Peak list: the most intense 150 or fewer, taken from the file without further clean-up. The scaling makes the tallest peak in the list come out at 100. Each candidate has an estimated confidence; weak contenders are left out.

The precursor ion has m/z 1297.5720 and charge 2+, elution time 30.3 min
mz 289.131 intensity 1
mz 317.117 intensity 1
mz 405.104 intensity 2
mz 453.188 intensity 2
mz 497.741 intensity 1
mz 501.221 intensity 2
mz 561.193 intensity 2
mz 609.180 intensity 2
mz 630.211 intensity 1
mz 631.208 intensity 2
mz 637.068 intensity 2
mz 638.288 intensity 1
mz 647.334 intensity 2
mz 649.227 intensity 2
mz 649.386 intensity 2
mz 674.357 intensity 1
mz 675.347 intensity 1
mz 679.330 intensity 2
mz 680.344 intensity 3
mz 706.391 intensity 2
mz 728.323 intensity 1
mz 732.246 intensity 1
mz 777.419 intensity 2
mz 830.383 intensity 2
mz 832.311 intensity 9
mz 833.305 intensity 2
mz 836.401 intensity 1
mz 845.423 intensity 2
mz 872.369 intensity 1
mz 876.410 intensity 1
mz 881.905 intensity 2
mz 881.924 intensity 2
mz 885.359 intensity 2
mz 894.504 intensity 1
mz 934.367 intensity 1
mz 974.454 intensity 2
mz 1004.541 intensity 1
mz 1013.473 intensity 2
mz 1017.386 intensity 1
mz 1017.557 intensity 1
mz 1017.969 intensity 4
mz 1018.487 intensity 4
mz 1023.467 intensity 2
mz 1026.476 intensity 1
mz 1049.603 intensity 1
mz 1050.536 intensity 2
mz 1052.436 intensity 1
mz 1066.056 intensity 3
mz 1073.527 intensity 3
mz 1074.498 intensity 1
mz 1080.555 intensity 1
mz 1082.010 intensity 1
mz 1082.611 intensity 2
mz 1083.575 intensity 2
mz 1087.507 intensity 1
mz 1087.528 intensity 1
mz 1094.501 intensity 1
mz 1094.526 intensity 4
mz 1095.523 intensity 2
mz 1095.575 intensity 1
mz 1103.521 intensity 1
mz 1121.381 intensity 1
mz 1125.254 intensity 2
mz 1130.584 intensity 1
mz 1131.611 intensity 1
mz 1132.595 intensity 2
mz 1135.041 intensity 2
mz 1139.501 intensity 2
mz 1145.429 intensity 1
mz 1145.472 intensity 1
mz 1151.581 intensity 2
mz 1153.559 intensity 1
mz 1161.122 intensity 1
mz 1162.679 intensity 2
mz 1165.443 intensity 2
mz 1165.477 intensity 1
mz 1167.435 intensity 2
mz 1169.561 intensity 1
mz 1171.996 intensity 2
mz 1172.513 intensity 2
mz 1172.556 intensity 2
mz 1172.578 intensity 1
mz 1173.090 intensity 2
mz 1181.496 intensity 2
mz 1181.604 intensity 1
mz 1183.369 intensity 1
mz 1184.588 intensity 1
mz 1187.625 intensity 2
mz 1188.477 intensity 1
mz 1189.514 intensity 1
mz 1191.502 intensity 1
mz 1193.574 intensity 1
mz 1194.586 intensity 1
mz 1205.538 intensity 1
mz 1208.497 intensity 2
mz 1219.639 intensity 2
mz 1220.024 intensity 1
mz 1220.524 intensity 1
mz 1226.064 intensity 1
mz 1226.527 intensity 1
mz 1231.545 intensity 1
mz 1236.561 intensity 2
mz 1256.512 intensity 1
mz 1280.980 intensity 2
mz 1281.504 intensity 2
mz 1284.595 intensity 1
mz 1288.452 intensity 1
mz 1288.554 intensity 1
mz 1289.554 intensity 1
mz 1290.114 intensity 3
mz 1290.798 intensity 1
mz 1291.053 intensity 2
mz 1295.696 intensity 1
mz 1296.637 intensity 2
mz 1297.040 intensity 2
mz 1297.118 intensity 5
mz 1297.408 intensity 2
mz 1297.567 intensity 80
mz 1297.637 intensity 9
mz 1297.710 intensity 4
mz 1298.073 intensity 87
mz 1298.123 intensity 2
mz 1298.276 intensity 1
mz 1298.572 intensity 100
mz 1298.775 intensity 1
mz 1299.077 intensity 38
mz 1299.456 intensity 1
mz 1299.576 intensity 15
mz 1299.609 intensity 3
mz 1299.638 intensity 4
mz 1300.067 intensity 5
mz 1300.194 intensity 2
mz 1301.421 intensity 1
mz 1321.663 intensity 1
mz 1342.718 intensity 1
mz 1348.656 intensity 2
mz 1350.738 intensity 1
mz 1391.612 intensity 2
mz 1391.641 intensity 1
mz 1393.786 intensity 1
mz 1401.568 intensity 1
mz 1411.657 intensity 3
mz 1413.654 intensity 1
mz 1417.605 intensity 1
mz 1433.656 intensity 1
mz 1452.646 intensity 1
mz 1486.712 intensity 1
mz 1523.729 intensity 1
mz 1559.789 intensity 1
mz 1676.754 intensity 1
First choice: VGC[+57.0215]DESPSPSEQQVAQDTEEVFR
Probability correct: 0.90
Competing matches: none found
Molecular formula: C106H164N30O44S
Monoisotopic mass: 2593.1238 Da
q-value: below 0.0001
Protein: Bcl-2 homologous antagonist/killer (Bak1, O08734)
Neutral mass: 2593.129 Da
Order taken from the database: V1-C3, S6-S8, P9-E11, Q16-T18, E19-R23
Fragment annotation:
| m/z | ion |
|---|---|
| 289.13 | a(3) |
| 561.19 | b(5) |
| 630.21 | b(6)-H2O |
| 679.33 | y(5) |
| 832.31 | b(8) |
| 881.92 | y(15)++ |
| 1023.47 | y(8) |
| 1082.01 | y(19)++ |
| 1094.53 | y(9) |
| 1095.52 | y(9) M+1 |
| 1139.50 | y(20)++ |
| 1145.43 | b(11) |
| 1193.57 | y(10) |
| 1194.59 | y(10) M+1 |
| 1288.55 | p-H2O++ |
| 1297.57 | p++ |
| 1298.07 | p++ M+1 |
| 1298.57 | p++ M+2 |
| 1299.08 | p++ M+3 |
| 1401.57 | b(13) |

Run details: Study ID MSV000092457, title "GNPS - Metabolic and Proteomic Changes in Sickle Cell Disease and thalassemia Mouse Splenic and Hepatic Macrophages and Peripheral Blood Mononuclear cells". Species: Mus musculus. The sample: material: spleen macrophages; health: beta-thalassemia; genotype: Hbbth3/+ (heterozygous beta1/beta2 globin deletion). The sample was digested using trypsin. The measurements were made on timsTOF Pro 2.